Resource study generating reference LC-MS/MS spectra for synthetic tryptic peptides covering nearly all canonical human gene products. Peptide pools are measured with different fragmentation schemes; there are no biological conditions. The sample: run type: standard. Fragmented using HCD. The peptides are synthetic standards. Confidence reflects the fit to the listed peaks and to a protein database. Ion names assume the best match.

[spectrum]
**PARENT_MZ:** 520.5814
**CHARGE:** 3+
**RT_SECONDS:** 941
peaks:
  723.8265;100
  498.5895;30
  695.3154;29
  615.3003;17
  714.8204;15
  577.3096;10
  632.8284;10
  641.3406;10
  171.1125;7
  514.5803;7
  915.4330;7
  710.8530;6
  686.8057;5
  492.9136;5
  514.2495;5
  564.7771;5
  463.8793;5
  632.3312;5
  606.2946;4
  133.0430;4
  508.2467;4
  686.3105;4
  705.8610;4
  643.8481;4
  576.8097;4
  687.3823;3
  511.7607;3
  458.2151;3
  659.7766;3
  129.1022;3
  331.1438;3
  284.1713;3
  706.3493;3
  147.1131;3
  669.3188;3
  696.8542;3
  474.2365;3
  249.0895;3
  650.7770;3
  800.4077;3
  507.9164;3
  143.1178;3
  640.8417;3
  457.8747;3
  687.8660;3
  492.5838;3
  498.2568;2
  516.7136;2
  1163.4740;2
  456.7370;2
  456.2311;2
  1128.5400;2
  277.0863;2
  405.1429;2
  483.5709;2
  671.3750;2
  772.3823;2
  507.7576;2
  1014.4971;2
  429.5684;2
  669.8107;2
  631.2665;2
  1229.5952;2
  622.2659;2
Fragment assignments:
y1+ +K	147.11
y2+ +H	284.17
y6+	800.41
y7+ +D	915.43
y7++	458.22
y8+ +V	1014.50
y8++	507.76
y9+ +N	1128.54
y9++	564.78
y10+ +T	1229.60
y10++	615.30
y11++ +C[+57.0215]	695.32
y11+++	463.88
y12++ +G	723.83
b2+ +IG	171.11
b3+ +C[+57.0215]	331.14
y1-H2O+	129.10
y10-H2O++	606.29
y11-H2O++	686.31
y11-NH3++	686.81
y12-H2O++	714.82
a2+	143.12
precursor-H2O+++	514.58
C(cam) immonium	133.04
Leading candidate: IGC[+57.0215]TNVDEC[+57.0215]KVHK
Probability: 99%
Lower-ranked matches: none found
Calculated monoisotopic mass: 1558.7232 Da
Mass error: -0.5 ppm
Intensity explained: 59%
Bond coverage: 9 of 12